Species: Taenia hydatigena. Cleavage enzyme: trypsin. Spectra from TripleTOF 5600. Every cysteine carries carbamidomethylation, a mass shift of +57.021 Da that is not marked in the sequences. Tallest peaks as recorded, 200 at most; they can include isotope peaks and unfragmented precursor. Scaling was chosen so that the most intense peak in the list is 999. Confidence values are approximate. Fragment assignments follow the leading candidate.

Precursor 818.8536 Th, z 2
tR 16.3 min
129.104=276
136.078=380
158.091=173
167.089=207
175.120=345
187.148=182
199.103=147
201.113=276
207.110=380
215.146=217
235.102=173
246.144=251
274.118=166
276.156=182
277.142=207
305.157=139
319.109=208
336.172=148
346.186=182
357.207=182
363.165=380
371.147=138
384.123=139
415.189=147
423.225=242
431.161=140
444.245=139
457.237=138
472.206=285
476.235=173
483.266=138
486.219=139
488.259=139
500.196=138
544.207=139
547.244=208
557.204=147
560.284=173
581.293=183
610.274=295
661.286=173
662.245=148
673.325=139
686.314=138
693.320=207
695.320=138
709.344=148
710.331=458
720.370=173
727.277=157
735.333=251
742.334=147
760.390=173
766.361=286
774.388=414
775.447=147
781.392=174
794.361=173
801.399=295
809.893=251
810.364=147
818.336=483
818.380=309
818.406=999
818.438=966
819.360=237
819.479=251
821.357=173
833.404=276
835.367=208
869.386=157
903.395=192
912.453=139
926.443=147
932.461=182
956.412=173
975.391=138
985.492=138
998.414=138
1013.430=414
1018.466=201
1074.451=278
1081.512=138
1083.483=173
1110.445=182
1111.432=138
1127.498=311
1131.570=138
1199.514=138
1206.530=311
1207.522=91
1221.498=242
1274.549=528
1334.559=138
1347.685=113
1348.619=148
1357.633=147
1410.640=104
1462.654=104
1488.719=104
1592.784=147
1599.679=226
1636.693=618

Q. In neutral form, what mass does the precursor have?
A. Neutral mass: 1635.693 Da; formula: (m/z − 1.00728) × 2.

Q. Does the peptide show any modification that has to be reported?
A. No, none.

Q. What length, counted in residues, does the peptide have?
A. 14 residues in total.

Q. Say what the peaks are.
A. 276.156 -> y2; 423.225 -> y3; 581.293 -> y5; 869.386 -> y7; 956.412 -> y8; 1013.430 -> y9; 1127.498 -> y10; 1274.549 -> y11; 363.165 -> b3; 129.104 -> y1-H2O; 1110.445 -> y10-NH3; 207.110 -> a2; 136.078 -> imm Y

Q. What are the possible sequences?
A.
1. AYQFNGSQCSAFEK 0.99